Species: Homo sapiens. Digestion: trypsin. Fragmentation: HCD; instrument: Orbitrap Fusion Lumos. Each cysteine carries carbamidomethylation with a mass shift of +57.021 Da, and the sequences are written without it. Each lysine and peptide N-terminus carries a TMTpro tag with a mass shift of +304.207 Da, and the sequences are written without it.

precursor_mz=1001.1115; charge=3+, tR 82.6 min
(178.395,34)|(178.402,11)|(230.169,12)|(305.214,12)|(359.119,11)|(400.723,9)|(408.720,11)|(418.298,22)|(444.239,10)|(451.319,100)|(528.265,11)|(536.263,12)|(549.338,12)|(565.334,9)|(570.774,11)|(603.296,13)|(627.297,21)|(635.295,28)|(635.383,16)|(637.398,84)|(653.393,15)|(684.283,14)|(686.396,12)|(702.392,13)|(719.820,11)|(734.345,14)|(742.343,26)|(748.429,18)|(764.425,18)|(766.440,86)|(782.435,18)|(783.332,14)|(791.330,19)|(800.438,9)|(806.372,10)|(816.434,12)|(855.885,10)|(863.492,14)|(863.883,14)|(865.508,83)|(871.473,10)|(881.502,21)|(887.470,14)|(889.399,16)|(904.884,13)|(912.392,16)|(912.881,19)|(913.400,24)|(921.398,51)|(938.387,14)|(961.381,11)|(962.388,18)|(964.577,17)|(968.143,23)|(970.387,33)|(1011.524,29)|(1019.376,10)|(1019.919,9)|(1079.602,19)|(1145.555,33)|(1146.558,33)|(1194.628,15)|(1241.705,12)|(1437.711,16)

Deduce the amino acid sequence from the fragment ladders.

Neutral mass 3000.313 Da (precursor m/z 1001.1115, 3+).

Reading from the C-terminal end, the y series starts at water plus a proton (19.018):
y1 451.319: +432.301 = K(+304.21)
y2 637.398: +186.079 = W
y3 766.440: +129.042 = E
y4 865.508: +99.068 = V
y5 964.577: +99.069 = V
y6 1079.602: +115.025 = D
y7 1194.628: +115.026 = D
y9 1437.711: +243.083 = a gap that may be D + Q, or E + N, or G + W (this step gives no order)
How far from the last y ion to MH+? 1563.61 = a gap of unknown composition

b series | from N-terminus | start H+ (1.007):
b1 418.298: +417.291 = L/I with the terminal +304.21
b2 565.334: +147.036 = M(+15.99)
b3 702.392: +137.058 = H
b4 816.434: +114.042 = N
b5 887.470: +71.036 = A

Between the cleavages of b 887.470 and y 1437.711, by the precursor mass: 677.15 = a gap of unknown composition

Sequence with mass gaps: LM[Oxidation]HNA<gap 677.15><gap 243.083>DDVVEWK. Leu and Ile weigh the same, so both are written L.

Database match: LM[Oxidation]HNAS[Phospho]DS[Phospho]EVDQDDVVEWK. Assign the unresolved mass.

Gap 677.15 -> S[Phospho]DS[Phospho]EV (677.135)
Gap 243.083 -> DQ (243.086)
The peptide's calculated mass is 3000.311 Da.

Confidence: 99%
Fragment assignments:
mz,ion
305.214,tag ion
359.119,int. DQD
408.720,b4^2
418.298,b1
444.239,b5^2
451.319,y1
536.263,b7-98^2
565.334,b2
637.398,y2
684.283,b9-98^2
702.392,b3
748.429,y3-18
766.440,y3
791.330,b11-98^2
816.434,b4
865.508,y4
887.470,b5
912.881,b13-98^2
964.577,y5
970.387,b14-98^2
1019.376,b14^2
1019.919,b15-98^2
1079.602,y6
1194.628,y7
1437.711,y9